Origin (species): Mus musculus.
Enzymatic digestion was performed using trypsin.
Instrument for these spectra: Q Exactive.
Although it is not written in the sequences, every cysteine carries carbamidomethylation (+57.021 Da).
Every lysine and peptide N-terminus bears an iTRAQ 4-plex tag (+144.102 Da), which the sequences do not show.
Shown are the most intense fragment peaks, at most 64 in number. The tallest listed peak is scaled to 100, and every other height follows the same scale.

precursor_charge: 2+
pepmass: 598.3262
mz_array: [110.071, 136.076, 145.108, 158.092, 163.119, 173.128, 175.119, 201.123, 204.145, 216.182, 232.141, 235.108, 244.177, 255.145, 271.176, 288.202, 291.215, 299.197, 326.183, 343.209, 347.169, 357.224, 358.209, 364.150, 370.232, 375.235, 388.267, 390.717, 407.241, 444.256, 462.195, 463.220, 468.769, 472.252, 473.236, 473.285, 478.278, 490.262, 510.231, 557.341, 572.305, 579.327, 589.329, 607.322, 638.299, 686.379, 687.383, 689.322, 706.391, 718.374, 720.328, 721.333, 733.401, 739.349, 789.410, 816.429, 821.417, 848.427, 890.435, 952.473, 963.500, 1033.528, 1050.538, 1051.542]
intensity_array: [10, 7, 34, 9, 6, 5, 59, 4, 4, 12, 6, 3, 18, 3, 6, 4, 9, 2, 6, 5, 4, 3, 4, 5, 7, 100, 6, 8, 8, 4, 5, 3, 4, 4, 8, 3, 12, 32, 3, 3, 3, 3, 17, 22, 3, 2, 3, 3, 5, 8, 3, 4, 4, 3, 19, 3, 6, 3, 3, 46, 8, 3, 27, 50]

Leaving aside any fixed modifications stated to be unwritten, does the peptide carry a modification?
Yes. Modification list: deamidation on N6.

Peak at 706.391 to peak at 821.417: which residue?
A difference of 115.026 is observed; it matches asparagine (N) with deamidation, residue mass 115.027.

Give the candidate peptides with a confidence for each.
VYAEVN[Deamidated]SLR
Estimated confidence: high, 99%
Other candidates: -

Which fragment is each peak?
ion	m/z
y1	175.12
y2	288.20
y3	375.24
y4	490.26
y5	589.33
y6	718.37
y7	789.41
y8	952.47
b1	244.18
b2	407.24
b3	478.28
b4	607.32
b5	706.39
b6	821.42
y1-NH3	158.09
y2-NH3	271.18
y3-H2O	357.22
y3-NH3	358.21
y4-H2O	472.25
y4-NH3	473.24
y5-NH3	572.31
b7-H2O	890.44
a1	216.18
a4	579.33
internal SL-CO	173.13
internal SL	201.12
internal YA	235.11
internal YAE	364.15
internal YAEV	463.22
Imm-Y	136.08
intact tag	145.11